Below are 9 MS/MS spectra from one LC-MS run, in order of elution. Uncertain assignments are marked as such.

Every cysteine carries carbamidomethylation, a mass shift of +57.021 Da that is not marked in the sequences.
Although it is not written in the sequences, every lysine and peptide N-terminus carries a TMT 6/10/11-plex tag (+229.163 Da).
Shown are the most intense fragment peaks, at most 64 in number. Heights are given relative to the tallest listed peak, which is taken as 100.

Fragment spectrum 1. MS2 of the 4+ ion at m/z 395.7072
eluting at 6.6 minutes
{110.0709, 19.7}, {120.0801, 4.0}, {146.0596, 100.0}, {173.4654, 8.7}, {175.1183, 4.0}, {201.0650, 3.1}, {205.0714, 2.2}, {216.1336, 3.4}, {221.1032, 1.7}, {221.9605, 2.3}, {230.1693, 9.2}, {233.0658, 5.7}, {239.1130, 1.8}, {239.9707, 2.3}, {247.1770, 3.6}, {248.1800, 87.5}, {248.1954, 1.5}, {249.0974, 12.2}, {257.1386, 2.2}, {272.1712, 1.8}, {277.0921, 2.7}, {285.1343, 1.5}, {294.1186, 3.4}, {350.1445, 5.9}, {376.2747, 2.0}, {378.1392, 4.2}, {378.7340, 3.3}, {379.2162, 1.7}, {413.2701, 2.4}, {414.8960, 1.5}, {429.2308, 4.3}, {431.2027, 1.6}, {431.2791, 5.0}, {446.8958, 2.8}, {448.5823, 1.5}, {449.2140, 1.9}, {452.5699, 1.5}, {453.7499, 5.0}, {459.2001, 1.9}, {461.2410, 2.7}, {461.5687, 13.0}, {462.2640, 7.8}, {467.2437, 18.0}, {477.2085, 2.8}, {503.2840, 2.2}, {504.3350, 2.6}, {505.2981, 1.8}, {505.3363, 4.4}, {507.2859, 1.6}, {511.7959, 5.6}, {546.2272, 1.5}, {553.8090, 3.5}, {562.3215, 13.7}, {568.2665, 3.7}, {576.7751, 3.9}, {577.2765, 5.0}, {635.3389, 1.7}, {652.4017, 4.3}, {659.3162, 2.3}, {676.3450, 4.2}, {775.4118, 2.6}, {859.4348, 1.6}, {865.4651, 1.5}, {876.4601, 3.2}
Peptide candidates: unidentified

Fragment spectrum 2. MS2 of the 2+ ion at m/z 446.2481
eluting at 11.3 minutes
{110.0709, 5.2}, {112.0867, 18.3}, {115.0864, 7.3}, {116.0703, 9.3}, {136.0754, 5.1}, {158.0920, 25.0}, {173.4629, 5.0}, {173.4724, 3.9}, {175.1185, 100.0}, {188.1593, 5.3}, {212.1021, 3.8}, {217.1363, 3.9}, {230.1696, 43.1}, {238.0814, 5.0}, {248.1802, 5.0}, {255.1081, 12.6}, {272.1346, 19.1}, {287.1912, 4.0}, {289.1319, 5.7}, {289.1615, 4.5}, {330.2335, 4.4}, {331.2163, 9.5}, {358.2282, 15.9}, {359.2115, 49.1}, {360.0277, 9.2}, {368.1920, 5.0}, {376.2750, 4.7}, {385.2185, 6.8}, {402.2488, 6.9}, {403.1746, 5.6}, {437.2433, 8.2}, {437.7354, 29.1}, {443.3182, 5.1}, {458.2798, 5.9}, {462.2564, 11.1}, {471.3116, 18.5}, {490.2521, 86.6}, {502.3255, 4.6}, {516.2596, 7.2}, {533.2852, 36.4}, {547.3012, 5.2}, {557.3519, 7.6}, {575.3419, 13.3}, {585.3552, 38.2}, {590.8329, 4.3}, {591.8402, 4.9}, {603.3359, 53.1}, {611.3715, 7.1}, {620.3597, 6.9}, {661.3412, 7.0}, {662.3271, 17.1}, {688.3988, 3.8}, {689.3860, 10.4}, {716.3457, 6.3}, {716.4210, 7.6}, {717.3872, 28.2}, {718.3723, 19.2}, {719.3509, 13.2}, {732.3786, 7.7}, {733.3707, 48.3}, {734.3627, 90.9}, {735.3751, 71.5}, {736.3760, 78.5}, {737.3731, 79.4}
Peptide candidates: unassigned

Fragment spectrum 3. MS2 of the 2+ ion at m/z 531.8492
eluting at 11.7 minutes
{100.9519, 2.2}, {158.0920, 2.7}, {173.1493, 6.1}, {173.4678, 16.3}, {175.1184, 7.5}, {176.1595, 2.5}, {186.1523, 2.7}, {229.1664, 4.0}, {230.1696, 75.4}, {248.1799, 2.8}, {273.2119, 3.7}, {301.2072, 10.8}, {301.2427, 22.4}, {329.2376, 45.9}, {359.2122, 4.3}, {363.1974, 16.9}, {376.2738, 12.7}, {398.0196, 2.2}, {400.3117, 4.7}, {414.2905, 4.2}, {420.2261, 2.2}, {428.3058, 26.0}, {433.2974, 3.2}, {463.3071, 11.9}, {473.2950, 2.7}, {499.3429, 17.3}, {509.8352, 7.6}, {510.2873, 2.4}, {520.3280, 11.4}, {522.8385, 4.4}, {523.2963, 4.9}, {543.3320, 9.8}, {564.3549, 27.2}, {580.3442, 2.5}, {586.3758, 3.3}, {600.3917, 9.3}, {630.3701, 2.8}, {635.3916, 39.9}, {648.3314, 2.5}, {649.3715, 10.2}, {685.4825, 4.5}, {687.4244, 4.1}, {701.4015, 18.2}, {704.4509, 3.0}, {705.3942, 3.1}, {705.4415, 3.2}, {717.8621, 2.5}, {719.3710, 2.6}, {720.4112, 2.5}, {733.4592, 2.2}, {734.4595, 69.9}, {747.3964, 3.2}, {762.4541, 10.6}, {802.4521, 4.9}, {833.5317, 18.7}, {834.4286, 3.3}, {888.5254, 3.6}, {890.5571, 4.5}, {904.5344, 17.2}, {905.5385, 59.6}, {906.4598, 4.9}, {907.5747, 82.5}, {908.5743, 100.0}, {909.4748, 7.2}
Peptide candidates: none found

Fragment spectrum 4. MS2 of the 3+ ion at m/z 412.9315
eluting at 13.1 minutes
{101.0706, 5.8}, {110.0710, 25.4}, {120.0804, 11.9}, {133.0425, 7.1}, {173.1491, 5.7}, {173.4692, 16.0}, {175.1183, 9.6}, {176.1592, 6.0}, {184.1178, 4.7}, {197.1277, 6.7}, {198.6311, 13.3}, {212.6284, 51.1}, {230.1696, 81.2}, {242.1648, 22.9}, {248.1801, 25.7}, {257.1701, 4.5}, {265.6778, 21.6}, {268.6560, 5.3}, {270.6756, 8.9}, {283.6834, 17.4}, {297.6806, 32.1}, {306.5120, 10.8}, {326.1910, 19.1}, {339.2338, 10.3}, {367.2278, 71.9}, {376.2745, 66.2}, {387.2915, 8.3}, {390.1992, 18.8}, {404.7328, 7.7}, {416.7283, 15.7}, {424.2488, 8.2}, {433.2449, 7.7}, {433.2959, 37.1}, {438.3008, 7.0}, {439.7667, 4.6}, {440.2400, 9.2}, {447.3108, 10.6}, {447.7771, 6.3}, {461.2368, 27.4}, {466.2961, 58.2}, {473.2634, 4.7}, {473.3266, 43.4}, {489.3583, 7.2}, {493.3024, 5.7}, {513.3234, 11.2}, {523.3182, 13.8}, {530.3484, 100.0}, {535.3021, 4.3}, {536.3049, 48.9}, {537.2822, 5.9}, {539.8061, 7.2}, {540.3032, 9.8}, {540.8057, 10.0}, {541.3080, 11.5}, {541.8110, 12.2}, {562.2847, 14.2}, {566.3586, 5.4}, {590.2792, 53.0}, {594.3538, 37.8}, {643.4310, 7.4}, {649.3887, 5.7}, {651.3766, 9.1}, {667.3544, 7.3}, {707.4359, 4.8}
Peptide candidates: unidentified

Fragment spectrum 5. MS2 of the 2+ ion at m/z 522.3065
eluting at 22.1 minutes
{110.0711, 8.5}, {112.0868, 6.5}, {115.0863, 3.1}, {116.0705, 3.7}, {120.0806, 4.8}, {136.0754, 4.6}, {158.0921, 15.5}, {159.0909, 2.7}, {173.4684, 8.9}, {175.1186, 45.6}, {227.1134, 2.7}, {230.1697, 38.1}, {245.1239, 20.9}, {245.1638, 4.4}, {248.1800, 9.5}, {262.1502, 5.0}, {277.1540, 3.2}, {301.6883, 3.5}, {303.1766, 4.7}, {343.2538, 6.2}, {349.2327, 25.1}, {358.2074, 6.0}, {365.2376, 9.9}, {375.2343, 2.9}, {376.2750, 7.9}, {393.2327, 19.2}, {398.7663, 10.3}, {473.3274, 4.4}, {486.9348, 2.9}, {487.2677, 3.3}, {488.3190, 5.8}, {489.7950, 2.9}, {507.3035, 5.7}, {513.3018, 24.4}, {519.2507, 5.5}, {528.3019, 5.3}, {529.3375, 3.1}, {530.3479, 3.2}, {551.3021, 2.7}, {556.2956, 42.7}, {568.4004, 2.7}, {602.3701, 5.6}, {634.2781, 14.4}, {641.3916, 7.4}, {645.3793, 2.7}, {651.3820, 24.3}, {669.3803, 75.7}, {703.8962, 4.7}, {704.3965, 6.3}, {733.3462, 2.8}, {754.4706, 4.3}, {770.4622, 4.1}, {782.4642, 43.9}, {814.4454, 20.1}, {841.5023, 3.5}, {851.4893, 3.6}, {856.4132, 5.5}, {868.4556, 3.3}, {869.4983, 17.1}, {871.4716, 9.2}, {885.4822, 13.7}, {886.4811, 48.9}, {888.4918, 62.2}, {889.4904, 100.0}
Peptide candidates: {"DPNILSR": "60%", "other": "40%"}
Peak assignments: 112.09 immonium R-NH3, 158.09 y1-NH3, 175.12 y1, 230.17 tag ion, 245.12 y2-NH3, 262.15 y2, 301.69 y5^2+, 358.21 y3-NH3, 375.23 y3, 488.32 y4, 513.30 precursor-H2O^2+, 528.30 a3, 556.30 b3, 602.37 y5, 669.38 b4, 754.47 a5, 782.46 b5, 841.50 a6, 851.49 b6-H2O, 869.50 b6

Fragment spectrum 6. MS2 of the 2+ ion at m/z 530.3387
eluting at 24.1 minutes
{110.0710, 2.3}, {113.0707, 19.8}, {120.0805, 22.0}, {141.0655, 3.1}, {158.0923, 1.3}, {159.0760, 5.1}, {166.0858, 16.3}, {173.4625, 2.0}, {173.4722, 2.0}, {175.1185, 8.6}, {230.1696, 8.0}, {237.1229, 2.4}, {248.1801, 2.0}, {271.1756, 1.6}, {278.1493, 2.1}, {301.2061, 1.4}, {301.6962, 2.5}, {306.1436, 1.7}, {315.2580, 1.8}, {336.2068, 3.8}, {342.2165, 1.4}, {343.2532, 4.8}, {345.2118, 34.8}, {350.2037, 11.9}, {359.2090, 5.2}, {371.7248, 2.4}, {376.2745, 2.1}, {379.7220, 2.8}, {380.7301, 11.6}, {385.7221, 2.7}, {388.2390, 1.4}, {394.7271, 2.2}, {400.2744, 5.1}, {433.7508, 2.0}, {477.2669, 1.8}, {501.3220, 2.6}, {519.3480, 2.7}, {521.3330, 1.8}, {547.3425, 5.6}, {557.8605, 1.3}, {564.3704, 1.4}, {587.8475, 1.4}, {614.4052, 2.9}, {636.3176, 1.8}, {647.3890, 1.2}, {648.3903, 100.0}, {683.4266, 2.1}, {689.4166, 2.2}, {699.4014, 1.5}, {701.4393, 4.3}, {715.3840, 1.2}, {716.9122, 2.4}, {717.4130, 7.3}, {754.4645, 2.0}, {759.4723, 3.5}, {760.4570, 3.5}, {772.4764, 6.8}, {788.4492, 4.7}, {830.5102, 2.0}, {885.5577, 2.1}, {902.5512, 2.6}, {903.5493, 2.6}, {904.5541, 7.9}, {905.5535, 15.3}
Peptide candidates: {"ISAISLAR": "55%", "ISAISALR": "10%", "other": "35%"}
The peaks leave doubt about the order of one residue pair.
Peak assignments for the first candidate: 158.09 y1-NH3, 175.12 y1, 230.17 tag ion, 271.18 y5-H2O^2+, 315.26 a1, 342.22 y3-NH3, 343.25 b1, 501.32 b3, 521.33 precursor-H2O^2+, 614.41 b4, 683.43 b5-H2O, 701.44 b5, 885.56 b7

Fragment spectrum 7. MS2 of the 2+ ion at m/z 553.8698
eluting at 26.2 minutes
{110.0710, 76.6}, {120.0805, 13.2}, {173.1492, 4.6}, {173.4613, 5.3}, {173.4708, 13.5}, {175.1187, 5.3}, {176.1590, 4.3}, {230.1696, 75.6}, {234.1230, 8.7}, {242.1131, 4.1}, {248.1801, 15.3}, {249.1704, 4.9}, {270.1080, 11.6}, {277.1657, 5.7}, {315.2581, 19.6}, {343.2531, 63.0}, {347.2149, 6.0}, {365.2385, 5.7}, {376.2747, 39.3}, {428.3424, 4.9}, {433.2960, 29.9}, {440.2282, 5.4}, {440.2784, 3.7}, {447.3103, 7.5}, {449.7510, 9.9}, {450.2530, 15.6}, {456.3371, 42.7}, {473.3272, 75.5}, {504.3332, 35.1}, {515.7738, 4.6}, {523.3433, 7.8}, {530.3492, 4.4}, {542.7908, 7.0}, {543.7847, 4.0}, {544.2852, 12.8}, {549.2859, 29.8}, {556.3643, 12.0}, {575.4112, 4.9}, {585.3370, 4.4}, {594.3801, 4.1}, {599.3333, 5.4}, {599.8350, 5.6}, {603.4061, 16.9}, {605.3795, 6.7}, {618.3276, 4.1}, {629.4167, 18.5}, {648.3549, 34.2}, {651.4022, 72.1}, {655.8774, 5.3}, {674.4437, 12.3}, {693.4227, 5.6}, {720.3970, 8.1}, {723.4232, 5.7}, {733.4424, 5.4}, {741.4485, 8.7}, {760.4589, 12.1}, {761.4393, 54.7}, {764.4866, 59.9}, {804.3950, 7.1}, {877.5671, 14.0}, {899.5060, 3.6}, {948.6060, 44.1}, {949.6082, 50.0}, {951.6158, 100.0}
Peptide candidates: unknown
Part of the spectrum fits: GFDVLHMGVPK, 3+, precursor 553.32. Ions: 376.27 y1, 473.33 y2, 549.29 b3, 629.42 y4, 648.35 b4, 760.46 y5, 761.44 b5

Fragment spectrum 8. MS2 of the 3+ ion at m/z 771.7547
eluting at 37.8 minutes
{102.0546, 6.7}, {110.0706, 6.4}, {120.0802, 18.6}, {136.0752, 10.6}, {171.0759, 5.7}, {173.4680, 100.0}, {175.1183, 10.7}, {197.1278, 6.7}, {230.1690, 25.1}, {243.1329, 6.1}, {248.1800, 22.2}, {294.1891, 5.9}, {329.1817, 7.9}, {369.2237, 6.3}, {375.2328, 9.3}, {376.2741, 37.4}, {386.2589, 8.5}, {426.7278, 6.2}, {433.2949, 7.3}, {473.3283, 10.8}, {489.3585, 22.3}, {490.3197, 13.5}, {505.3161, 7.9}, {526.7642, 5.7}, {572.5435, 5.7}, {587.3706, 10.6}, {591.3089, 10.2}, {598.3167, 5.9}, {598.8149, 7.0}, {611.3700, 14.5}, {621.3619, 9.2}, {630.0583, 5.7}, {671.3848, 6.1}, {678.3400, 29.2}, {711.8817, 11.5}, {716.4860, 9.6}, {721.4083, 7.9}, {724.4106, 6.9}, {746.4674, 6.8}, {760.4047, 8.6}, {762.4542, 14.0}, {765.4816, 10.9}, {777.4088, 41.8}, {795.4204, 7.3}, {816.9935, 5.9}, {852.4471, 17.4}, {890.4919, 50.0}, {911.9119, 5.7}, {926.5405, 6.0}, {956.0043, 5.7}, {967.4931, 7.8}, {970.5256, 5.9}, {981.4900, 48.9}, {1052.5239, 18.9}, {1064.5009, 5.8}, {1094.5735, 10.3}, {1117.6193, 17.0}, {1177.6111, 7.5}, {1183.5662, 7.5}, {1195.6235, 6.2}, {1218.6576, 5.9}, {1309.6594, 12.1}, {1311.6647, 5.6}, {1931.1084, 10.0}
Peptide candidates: {"GVSTFMAEMLETANILK": "90%"}
Peak assignments: 102.05 immonium E, 120.08 immonium F, 230.17 tag ion, 376.27 y1, 386.26 b2, 489.36 y2, 716.49 y4, 721.41 b5, 852.45 b6, 1052.52 b8, 1183.57 b9
Likely interfering peptide: FLMSSGELTNILVSTDVTR, 3+, precursor 771.42. Ions: 175.12 y1, 375.23 y3, 490.32 b2, 591.31 y5, 621.36 b3, 678.34 y6, 777.41 y7, 795.42 b5, 890.49 y8, 981.49 b7, 1094.57 b8, 1117.62 y10, 1195.62 b9, 1218.66 y11, 1309.66 b10

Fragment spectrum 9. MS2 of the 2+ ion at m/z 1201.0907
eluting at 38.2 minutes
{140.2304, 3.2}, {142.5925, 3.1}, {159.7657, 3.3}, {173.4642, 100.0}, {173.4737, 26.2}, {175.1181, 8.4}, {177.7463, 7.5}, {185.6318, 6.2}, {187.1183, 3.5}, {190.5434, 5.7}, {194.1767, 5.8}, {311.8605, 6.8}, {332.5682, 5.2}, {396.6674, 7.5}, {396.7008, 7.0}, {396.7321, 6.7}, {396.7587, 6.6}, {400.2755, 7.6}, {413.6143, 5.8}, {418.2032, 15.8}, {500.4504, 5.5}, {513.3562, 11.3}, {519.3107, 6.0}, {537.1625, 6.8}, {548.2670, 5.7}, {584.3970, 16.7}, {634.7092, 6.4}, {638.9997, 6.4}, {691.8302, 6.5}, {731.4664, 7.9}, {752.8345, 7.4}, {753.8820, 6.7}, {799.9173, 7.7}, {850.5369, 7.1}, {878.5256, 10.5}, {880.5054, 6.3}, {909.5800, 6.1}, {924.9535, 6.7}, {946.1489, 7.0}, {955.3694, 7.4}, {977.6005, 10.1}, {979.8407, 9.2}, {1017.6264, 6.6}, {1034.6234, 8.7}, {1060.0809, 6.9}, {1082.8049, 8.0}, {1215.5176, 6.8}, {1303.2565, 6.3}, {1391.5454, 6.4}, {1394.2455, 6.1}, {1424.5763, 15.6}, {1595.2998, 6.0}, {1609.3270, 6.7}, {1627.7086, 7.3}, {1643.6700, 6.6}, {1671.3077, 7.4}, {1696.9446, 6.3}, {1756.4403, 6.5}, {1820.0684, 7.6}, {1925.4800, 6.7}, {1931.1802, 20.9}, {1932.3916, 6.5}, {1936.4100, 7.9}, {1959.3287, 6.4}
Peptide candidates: {"GLLAFFVGPWECYVDNER": "95%"}
Peak assignments: 175.12 y1, 400.28 b2, 418.20 y3, 513.36 b3, 584.40 b4, 731.47 b5, 850.54 a6, 878.53 b6, 977.60 b7, 1034.62 b8, 1424.58 y11

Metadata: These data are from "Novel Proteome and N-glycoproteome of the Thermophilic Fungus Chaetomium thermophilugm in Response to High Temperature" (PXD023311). Species sampled: Thermochaetoides thermophila. Sample details: strain: CGMCC 3.17990; material: mycelium; medium: CCM medium; time: 3 days growth; temperature: 30, 50 and 55 °C mixed in one TMT set; fraction: 18. The sample was digested using trypsin. Spectra were recorded on Q Exactive Plus using HCD fragmentation.